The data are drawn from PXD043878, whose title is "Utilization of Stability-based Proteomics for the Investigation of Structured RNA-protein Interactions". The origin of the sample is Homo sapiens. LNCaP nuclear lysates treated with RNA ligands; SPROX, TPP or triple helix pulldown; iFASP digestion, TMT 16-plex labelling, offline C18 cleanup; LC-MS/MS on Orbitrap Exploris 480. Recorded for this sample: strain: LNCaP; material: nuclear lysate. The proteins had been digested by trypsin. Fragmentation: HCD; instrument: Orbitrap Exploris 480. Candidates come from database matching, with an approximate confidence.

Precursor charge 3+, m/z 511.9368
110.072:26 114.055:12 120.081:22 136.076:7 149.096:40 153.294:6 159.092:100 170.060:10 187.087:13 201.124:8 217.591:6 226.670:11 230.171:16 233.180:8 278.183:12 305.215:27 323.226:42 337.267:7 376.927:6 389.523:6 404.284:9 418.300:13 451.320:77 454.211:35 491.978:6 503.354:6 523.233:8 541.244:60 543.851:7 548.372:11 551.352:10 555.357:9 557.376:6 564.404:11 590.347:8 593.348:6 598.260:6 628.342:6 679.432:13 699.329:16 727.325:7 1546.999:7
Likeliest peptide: [TMTpro]-C[Methylthio]SWQDLK[TMTpro], 99%
Molecular formula: C55[13C]14H110N12[15N]4O18S2 | Calculated monoisotopic mass: 1532.7977 Da | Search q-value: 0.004
Matched peaks:
110.072 26 unknown
114.055 12 unknown
120.081 22 unknown
136.076 7 unknown
149.096 40 unknown
153.294 6 unknown
159.092 100 W immonium
170.060 10 unknown
187.087 13 unknown
201.124 8 unknown
217.591 6 unknown
226.670 11 unknown
230.171 16 unknown
233.180 8 unknown
278.183 12 unknown
305.215 27 tag ion
323.226 42 unknown
337.267 7 unknown
376.927 6 unknown
389.523 6 unknown
404.284 9 unknown
418.300 13 unknown
451.320 77 y1
454.211 35 b1
491.978 6 unknown
503.354 6 unknown
523.233 8 b2-H2O
541.244 60 b2
543.851 7 unknown
548.372 11 unknown
551.352 10 unknown
555.357 9 unknown
557.376 6 unknown
564.404 11 y2
590.347 8 unknown
593.348 6 unknown
598.260 6 unknown
628.342 6 unknown
679.432 13 y3
699.329 16 a3
727.325 7 b3
1546.999 7 unknown